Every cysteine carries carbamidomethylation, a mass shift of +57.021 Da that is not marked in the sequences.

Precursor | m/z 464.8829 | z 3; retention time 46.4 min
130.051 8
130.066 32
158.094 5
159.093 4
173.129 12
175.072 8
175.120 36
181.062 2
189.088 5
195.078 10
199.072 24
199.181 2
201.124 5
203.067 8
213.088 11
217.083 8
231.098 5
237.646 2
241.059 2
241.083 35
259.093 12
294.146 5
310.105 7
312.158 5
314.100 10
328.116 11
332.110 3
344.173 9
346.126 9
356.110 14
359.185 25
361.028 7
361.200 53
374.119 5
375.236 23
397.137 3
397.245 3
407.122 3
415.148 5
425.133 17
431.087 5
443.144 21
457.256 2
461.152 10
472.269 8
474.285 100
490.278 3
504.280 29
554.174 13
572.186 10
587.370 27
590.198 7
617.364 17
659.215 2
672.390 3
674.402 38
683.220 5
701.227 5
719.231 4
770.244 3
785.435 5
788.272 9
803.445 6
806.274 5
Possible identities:
#1 EEDSEESLLWR - very high
Mods: none
Molecular formula: C59H89N15O24
Theoretical neutral mass: 1391.6205 Da
Cleavages seen: 9 of 10
Source protein: MAM domain-containing protein 2 (MAMDC2, Q7Z304)
Order taken from the database: none
Fragment ions:
* 158.094 = y1-NH3
* 159.093 = W immonium
* 173.129 = SL-CO internal
* 175.072 = DS-CO internal
* 175.120 = y1
* 189.088 = SE-CO internal
* 199.072 = SE-H2O internal
* 201.124 = SL internal
* 203.067 = DS internal
* 217.083 = SE internal
* 231.098 = a2
* 237.646 = y3^2
* 241.083 = b2-H2O
* 259.093 = b2
* 314.100 = EDS-H2O internal
* 332.110 = EDS internal
* 344.173 = y2-NH3
* 346.126 = a3
* 356.110 = b3-H2O
* 361.200 = y2
* 374.119 = b3
* 443.144 = b4-H2O
* 457.256 = y3-NH3
* 461.152 = b4
* 474.285 = y3
* 572.186 = b5-H2O
* 587.370 = y4
* 590.198 = b5
* 674.402 = y5
* 701.227 = b6-H2O
* 785.435 = y6-H2O
* 803.445 = y6
* 806.274 = b7

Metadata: Sample origin: Homo sapiens. Cleavage enzyme: trypsin. Precursor fragmentation: HCD.